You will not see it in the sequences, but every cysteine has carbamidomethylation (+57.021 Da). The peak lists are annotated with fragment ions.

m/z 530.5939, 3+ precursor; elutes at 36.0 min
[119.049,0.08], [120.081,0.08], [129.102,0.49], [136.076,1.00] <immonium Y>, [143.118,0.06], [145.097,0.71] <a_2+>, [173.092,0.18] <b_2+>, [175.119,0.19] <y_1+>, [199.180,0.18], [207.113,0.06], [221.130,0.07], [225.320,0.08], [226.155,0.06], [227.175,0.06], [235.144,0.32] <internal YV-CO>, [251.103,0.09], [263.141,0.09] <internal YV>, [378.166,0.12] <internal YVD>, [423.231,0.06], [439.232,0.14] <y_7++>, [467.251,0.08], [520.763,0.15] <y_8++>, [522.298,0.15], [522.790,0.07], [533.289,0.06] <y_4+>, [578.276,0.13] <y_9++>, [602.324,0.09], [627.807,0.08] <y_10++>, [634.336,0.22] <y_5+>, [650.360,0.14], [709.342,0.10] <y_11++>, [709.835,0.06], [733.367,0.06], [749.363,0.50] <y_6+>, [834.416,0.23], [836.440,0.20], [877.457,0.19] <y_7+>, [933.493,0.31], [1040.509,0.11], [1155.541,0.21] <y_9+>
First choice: TAYVDYKDTNMLR
Estimated probability: 0.99
Other possibilities: n/a
Monoisotopic mass: 1588.7555 Da
Mass error: +2.7 ppm
Bond coverage: 9 of 12
Taxon: Streptomyces peucetius
Residues whose order the peaks leave open: T1-A2, N10-L12

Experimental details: This one is from Streptomyces peucetius subsp. caesius. Protease for the digest: trypsin. Which instrument and fragmentation? Q Exactive HF and HCD.